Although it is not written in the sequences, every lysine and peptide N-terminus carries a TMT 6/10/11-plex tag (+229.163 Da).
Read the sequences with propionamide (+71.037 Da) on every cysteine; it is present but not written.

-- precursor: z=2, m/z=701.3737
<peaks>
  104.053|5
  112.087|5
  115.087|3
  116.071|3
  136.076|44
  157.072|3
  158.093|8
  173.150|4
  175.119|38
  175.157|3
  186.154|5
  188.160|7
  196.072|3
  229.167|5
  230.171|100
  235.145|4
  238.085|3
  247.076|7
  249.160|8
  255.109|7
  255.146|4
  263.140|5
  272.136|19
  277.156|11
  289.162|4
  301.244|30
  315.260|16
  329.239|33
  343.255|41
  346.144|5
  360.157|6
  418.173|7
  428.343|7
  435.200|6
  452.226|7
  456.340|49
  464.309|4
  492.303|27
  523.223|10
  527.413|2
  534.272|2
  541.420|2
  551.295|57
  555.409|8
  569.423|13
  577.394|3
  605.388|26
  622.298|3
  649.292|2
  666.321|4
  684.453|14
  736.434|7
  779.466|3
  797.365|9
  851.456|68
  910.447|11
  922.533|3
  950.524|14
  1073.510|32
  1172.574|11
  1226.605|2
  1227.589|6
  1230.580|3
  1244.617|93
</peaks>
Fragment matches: y1 = 175.119 | y2 = 289.162 | y3 = 452.226 | y4 = 551.295 | y5 = 666.321 | y6 = 797.365 | y7 = 910.447 | y8 = 1073.510 | b1 = 329.239 | b2 = 492.303 | b3 = 605.388 | b4 = 736.434 | b5 = 851.456 | b6 = 950.524 | y1-NH3 = 158.093 | y2-NH3 = 272.136 | y3-NH3 = 435.200 | y4-NH3 = 534.272 | y5-NH3 = 649.292 | a1 = 301.244 | a2 = 464.309 | a3 = 577.394 | a6 = 922.533 | int(VY-CO) = 235.145 | int(MD) = 247.076 | int(YI-CO) = 249.160 | int(VY) = 263.140 | int(YI) = 277.156 | int(MDV) = 346.144 | int(IMD) = 360.157 | int(YIMD) = 523.223 | immonium M = 104.053 | immonium R-NH3 = 112.087 | immonium Y = 136.076 | cleaved tag = 230.171
Top hit: VYIMDVYNR
Probability correct: 0.99
Modifications: only the fixed ones | Molecular formula: C61[13C]4H101N14[15N]O17S | Precursor error: +0.2 ppm | Bond coverage: 8 of 8 | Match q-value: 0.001 | Source protein: Histone deacetylase 11 (Hdac11, Q91WA3) | Position in protein: 198-206 | Stretches of unproven order: none

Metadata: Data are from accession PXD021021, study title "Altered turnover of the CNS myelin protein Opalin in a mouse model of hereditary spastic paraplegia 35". Species sampled: Mus musculus. The sample: material: brain myelin; mixed conditions: wild type and FA2H knockout at 6, 13 and 17 months. Enzymatic digestion was performed using trypsin. The instrument was LTQ Orbitrap Velos. The software merged each recognised isotope cluster into one peak at charge 1.